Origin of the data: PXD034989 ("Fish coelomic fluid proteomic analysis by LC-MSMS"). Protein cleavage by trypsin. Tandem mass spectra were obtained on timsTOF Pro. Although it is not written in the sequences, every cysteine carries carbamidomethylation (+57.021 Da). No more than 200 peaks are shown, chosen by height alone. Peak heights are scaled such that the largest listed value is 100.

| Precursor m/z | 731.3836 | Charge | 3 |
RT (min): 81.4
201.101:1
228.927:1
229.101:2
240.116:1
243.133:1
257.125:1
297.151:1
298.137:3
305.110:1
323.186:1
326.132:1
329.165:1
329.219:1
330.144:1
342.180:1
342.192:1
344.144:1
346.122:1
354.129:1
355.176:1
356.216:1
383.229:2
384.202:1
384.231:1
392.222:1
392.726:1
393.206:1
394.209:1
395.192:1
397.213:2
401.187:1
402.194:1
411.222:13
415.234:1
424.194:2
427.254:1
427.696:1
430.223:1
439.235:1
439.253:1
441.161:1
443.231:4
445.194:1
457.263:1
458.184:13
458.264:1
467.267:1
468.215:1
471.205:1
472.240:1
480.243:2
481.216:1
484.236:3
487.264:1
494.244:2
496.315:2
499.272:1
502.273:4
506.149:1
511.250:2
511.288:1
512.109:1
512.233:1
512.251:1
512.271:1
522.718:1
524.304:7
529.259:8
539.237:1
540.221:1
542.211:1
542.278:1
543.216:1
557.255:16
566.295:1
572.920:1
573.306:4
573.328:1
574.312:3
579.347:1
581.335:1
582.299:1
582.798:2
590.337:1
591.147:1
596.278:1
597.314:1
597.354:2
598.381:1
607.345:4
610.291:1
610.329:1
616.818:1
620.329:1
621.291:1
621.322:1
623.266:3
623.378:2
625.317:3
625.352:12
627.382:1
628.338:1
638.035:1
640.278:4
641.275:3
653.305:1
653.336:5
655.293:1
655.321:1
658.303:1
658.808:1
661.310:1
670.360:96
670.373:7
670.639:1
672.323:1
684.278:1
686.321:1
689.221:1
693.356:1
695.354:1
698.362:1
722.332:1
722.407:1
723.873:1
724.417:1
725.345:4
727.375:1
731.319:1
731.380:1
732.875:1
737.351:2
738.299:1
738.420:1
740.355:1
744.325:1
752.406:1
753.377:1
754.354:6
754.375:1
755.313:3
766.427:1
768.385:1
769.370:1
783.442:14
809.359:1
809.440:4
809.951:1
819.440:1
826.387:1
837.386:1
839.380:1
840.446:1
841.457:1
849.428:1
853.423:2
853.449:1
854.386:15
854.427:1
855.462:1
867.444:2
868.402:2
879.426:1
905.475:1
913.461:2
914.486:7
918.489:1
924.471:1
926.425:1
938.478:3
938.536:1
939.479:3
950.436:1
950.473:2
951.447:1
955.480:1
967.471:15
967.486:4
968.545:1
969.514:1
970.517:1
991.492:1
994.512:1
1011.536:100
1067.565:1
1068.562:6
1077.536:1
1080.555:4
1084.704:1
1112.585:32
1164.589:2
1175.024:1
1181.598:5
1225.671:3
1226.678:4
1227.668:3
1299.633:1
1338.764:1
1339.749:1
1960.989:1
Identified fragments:
m/z 502.27: y5+
m/z 573.31: y6+
m/z 670.36: y7+
m/z 783.44: y8+
m/z 392.22: y8++
m/z 914.49: y9+
m/z 1011.54: y10+
m/z 1112.59: y11+
m/z 1225.67: y12+
m/z 1338.76: y13+
m/z 458.18: b4+
m/z 557.26: b5+
m/z 725.35: b7+
m/z 854.39: b8+
m/z 967.47: b9+
m/z 1080.56: b10+
m/z 1181.60: b11+
m/z 653.34: y7-NH3+
m/z 766.43: y8-NH3+
m/z 994.51: y10-NH3+
m/z 809.44: y16-H2O++
m/z 1960.99: y19-H2O+
m/z 326.13: b3-NH3+
m/z 441.16: b4-NH3+
m/z 950.44: b9-NH3+
m/z 529.26: a5+
m/z 826.39: a8+
m/z 939.48: a9+
m/z 731.38: p+++
m/z 229.10: int PM
m/z 243.13: int EI
m/z 257.13: int AQG
m/z 298.14: int PAE
m/z 330.14: int TPM
m/z 344.14: int VED
m/z 356.22: int EII
m/z 411.22: int PAEI
m/z 427.25: int AEII
m/z 439.24: int PMIP
m/z 443.23: int ITPM
m/z 457.26: int EIIT
m/z 524.30: int PAEII
m/z 625.35: int PAEIIT
m/z 392.73: y8++ iso1
m/z 458.26: int EIIT iso1
m/z 574.31: y6+ iso1
m/z 951.45: b9-NH3+ iso1
m/z 1226.68: y12+ iso1
What it could be:
1. NVEDVPAEIITPMIPAQGAAR - 99%
Mods: none | Molecular formula: C95H158N26O31S | Monoisotopic mass: 2191.1307 Da | Mass error: -0.8 ppm | Bonds covered: 12 of 20 | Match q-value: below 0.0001 | Neutral mass: 2191.129 Da